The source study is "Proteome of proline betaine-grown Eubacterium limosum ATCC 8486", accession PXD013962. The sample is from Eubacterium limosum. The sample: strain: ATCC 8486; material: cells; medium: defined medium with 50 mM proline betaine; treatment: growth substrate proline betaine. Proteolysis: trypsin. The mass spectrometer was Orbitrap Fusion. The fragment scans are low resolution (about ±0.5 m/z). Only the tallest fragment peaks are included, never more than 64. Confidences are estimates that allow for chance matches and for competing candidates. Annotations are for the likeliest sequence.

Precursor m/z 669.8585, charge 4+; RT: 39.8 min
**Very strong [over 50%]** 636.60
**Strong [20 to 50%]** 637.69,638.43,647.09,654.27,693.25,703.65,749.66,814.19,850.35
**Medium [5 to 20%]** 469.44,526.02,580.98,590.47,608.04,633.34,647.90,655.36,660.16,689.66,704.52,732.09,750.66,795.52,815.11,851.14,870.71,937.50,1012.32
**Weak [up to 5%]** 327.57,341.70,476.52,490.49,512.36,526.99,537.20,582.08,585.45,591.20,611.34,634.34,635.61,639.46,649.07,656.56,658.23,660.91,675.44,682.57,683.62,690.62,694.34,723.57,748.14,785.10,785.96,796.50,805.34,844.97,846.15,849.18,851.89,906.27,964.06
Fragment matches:
608.04	y11^2
636.60	y12^2
693.25	y13^2
749.66	y14^2
814.19	y15^2
580.98	y16^3
1012.32	y19^2
654.27	b7
937.50	b10
526.02	b11^2
590.47	b12^2
647.09	b13^2
703.65	b14^2
655.36	b7 isotope
Best candidate: AAAHFGVPDALELLGDLYLQGHAGLK
Posterior probability: 90%
Not ruled out: none found
Modifications: none
Bond coverage: 7 of 25
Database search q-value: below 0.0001
Neutral mass: 2675.405 Da
Stretches of unproven order: A1-V7, P8-A10, D16-K26